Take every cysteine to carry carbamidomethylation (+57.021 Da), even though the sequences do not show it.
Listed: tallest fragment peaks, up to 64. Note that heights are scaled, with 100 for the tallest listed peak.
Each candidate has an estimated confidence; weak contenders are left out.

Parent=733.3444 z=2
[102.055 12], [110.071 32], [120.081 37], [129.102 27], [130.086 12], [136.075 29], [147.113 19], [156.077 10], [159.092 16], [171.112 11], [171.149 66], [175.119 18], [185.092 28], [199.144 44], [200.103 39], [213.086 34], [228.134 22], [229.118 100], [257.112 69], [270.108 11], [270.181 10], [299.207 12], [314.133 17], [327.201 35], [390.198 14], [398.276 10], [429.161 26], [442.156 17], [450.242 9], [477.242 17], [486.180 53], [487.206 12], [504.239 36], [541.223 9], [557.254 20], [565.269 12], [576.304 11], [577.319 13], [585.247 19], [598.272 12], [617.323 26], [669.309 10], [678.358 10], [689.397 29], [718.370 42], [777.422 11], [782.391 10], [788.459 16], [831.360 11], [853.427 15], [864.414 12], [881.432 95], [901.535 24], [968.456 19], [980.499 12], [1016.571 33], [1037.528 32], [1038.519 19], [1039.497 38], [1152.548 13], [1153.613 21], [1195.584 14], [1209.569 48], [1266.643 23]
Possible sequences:
1. (+26)-TEGDGVYTLNNEK (good)
Monoisotopic mass: 1464.6733 Da; Precursor mass error: +0.7 ppm; Matched intensity: 48%; Backbone bonds with an ion: 10 of 12; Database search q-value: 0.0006; Organism: Homo sapiens; Residues the ladder does not order: T1-E2, N11-E12
Assignments: y1 (147.113), y3 (390.198), y4 (504.239), y5 (617.323), y6 (718.370), y7 (881.432), y8 (980.499), y9 (1037.528), y10 (1152.548), y11 (1209.569), b2 (257.112), b3 (314.133), b4 (429.161), b5 (486.180), b6 (585.247), y1-H2O (129.102), y1-NH3 (130.086), y7-NH3 (864.414), a2 (229.118), a6 (557.254), int LN (228.134), imm(E) (102.055), imm(Y) (136.075)

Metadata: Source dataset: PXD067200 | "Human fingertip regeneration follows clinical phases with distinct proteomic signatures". The specimen is from Homo sapiens. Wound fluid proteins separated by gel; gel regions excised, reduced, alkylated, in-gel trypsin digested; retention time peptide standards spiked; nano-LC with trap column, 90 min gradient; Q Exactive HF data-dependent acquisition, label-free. The sample: material: wound fluid; clinical group: fingertip amputation wound; treatment: silicone finger cap. Proteins were proteolysed with trypsin. Spectrometer: Q Exactive HF.